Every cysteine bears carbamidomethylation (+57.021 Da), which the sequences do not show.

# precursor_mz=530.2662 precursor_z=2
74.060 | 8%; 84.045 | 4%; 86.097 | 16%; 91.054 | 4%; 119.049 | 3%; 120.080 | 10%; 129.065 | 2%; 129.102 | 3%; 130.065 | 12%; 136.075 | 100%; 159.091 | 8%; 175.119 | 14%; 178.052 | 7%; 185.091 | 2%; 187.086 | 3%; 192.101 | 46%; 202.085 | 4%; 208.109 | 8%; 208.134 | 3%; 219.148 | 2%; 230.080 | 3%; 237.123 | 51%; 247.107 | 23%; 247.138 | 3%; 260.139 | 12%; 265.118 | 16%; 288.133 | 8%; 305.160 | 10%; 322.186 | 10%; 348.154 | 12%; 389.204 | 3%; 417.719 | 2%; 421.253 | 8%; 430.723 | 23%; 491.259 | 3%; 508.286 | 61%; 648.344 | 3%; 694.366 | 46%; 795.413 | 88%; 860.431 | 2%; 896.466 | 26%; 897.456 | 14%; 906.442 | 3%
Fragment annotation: 175.119 -> y1 +R | 322.186 -> y2 +F | 421.253 -> y3 +V | 508.286 -> y4 +S | 694.366 -> y5 +W | 795.413 -> y6 +T | 896.466 -> y7 +T | 265.118 -> b2 +YT | 305.160 -> y2-NH3 | 491.259 -> y4-NH3 | 389.204 -> y6-H2O^2 | 247.107 -> b2-H2O | 348.154 -> b3-H2O | 237.123 -> a2 | 260.139 -> int(TW-CO) | 288.133 -> int(TW) | 74.060 -> T immonium | 120.080 -> F immonium | 136.075 -> Y immonium | 159.091 -> W immonium
Best candidate: YTTWSVFR (high, 99%)
PTMs: none
Matched intensity: 75%
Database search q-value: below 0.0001
Species: Amycolatopsis mediterranei
Residues the ladder does not order: none

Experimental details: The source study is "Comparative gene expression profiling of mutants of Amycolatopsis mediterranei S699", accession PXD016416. The sample under study is from Amycolatopsis mediterranei S699. Sample details: material: cells. Digested with trypsin. The instrument in this experiment was Q Exactive.